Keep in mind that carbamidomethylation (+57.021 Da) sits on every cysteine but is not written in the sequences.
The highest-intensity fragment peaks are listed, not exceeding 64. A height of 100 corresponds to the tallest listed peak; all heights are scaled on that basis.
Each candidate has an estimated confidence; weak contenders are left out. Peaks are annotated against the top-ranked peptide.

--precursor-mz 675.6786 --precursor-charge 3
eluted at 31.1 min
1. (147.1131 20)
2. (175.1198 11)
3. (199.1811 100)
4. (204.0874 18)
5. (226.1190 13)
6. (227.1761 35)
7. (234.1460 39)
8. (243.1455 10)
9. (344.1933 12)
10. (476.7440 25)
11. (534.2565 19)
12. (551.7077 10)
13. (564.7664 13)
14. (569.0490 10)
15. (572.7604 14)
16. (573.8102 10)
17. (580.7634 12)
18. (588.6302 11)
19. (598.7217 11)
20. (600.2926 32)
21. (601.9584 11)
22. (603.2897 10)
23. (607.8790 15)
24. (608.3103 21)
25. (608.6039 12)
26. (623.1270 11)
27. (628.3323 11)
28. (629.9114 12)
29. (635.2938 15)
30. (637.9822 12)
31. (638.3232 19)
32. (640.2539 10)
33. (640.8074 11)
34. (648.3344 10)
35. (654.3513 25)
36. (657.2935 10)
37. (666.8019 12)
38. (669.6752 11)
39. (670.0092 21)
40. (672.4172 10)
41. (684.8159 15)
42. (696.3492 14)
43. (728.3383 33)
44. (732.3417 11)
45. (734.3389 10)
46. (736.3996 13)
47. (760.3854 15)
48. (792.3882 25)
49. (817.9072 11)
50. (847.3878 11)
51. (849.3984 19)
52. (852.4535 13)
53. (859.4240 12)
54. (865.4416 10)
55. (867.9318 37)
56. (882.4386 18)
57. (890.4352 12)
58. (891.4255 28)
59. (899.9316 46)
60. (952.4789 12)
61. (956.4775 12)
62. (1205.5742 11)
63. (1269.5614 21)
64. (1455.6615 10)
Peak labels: 147.1131 (y1), 199.1811 (a2), 227.1761 (b2), 234.1460 (y2), 243.1455 (int NK), 344.1933 (int TNK), 476.7440 (y8++), 534.2565 (y9++), 600.2926 (y16+++), 603.2897 (y11-CH4SO++), 608.3103 (y5), 635.2938 (y11++), 637.9822 (y17+++), 669.6752 (precursor-H2O+++), 670.0092 (precursor-NH3+++), 684.8159 (y12++), 728.3383 (y13++), 736.3996 (y6), 760.3854 (y14-CH4SO++), 792.3882 (y14++), 849.3984 (y15++), 865.4416 (y7), 867.9318 (y16-CH4SO++), 891.4255 (y16-NH3++), 899.9316 (y16++), 952.4789 (y8), 956.4775 (y17++), 1205.5742 (y11-CH4SO), 1269.5614 (y11), 1455.6615 (y13)
Possible sequences:
  LLTNKSVSDDSEKNM[Oxidation]ISK, 99%
Modified residues: oxidation on M15
Chemical formula: C83H145N23O33S
Calculated monoisotopic mass: 2024.0096 Da
Share of listed intensity explained: 62%
Backbone bonds with an ion: 14 of 17
Precursor neutral mass: 2024.014 Da
Residues whose order the peaks leave open: S8-D9, N14-I16

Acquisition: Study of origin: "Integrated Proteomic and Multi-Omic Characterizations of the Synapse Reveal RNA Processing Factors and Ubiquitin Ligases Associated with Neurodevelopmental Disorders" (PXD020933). Organisms in this study: Homo sapiens and Mus musculus. The sample: material: cortex; genotype: wild type; treatment: immunoprecipitation with anti-CUL3; time: adult; extract: immunoprecipitate. The enzyme used for digestion was trypsin. Fragmentation was carried out by HCD, with Q Exactive as the instrument.